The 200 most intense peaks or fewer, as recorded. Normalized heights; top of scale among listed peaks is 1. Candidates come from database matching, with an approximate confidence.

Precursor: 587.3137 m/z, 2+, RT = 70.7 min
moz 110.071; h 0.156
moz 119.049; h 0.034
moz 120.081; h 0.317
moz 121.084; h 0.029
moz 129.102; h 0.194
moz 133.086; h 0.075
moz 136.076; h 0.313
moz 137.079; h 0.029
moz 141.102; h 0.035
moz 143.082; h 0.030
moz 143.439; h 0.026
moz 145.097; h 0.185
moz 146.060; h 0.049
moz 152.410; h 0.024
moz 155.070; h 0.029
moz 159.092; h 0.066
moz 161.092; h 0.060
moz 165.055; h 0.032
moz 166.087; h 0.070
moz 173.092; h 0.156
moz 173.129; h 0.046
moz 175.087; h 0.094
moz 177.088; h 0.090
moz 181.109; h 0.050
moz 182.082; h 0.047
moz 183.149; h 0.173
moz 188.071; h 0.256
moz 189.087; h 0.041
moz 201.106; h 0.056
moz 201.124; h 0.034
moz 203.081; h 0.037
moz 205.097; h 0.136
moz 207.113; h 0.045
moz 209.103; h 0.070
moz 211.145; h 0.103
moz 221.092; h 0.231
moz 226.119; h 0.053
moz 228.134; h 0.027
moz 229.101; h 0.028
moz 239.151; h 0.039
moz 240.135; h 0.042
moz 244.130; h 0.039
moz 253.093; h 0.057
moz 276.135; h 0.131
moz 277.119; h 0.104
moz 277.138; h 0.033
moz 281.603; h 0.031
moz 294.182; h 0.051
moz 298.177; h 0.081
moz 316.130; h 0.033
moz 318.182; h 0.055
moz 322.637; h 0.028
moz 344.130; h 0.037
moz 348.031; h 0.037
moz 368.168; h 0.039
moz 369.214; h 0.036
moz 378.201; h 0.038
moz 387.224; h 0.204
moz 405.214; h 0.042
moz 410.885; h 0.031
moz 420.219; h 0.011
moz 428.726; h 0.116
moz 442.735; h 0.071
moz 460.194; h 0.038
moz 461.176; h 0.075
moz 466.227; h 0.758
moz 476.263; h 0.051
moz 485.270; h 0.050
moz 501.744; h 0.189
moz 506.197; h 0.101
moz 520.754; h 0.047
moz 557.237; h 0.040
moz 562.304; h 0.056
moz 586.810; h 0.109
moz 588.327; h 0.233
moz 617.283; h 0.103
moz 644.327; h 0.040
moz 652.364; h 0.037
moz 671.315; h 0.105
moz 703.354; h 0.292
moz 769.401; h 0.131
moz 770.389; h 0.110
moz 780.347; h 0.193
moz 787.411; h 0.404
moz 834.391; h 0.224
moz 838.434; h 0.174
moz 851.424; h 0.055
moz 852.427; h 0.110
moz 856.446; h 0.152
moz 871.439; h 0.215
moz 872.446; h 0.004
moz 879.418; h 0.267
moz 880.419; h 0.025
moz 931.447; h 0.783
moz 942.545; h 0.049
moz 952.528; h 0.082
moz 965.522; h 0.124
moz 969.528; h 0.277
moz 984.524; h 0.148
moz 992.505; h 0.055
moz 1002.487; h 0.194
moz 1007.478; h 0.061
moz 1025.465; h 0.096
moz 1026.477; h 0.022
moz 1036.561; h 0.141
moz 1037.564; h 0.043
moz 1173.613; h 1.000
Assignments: {"110.071": "imm. H", "136.076": "imm. Y", "137.079": "imm. Y isotope", "159.092": "imm. W", "181.109": "a2", "205.097": "y1", "209.103": "b2", "318.182": "y2", "378.201": "b6++", "428.726": "b7++", "476.263": "b8-H2O++", "485.270": "b8++", "838.434": "b7-H2O", "852.427": "y6", "856.446": "b7", "965.522": "y7", "969.528": "b8", "1036.561": "y8", "1037.564": "y8 isotope", "1173.613": "precursor"}
Best hit: HAIRNYTLW 0.99
Theoretical neutral mass: 1172.6091 Da
Bond coverage: 6 of 8
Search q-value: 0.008
Protein: Cathepsin Z (CTSZ, Q9UBR2)
Protein positions: 180-188
Species: Homo sapiens
Observed mass: 1172.613 Da

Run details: This one is from Homo sapiens. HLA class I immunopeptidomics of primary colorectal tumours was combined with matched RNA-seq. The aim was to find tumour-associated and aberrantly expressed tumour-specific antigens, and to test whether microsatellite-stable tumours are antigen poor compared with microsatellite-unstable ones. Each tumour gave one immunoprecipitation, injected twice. Experimental condition: material: primary tumor tissue (colon); clinical group: colorectal adenocarcinoma; extract: HLA class I peptides (W6/32 immunoprecipitation). A protease was not used on the sample before the peptides were measured. Measurements were performed with Orbitrap Ascend as the instrument.